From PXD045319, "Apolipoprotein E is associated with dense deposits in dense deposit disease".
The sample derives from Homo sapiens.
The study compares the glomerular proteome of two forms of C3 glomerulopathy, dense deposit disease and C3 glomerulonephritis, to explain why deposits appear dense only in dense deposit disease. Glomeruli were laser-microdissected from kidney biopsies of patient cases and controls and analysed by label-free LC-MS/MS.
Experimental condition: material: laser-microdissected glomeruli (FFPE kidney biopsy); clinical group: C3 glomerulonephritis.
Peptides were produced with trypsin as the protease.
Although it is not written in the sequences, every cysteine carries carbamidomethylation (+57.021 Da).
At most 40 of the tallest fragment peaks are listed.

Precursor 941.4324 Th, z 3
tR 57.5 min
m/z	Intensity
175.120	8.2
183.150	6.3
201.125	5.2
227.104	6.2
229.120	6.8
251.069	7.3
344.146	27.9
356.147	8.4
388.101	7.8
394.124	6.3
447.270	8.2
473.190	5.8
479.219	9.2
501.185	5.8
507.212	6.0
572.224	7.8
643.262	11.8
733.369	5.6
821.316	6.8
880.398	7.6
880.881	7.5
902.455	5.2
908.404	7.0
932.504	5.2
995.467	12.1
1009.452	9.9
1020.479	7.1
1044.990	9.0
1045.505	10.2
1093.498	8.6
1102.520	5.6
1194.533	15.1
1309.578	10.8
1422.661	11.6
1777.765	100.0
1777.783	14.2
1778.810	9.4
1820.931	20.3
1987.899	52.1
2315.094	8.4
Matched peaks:
- y1 +R, 175.120
- y4 +KGS, 447.270
- y8, 908.404
- y9 +T, 1009.452
- y11 +AN, 1194.533
- y12 +D, 1309.578
- y13 +I, 1422.661
- y16 +PEE, 1777.765
- y18 +PL, 1987.899
- y19 2+ +T, 1044.990
- b2 +LD, 229.120
- b3 +D, 344.146
- b4 +Y, 507.212
- b9, 1045.505
- y16-H2O 2+, 880.398
- y16-NH3 2+, 880.881
- y20-NH3 2+, 1093.498
- a2, 201.125
- a4, 479.219
- int PE, 227.104
- int PEE, 356.147
- int DDY, 394.124
First choice: LDDYLNTPLPEEIDANTCGEDKGSR
Reliability: probable, 90%
PTMs: only the fixed ones; Bonds covered: 13 of 24; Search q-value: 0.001; Protein: Chloride intracellular channel protein 5 (CLIC5, Q9NZA1); Species: Homo sapiens; Order not fixed by the main ion series: L1-D2, L5-N6, P8-L9, P10-E12, A15-N16, C18-D21, K22-S24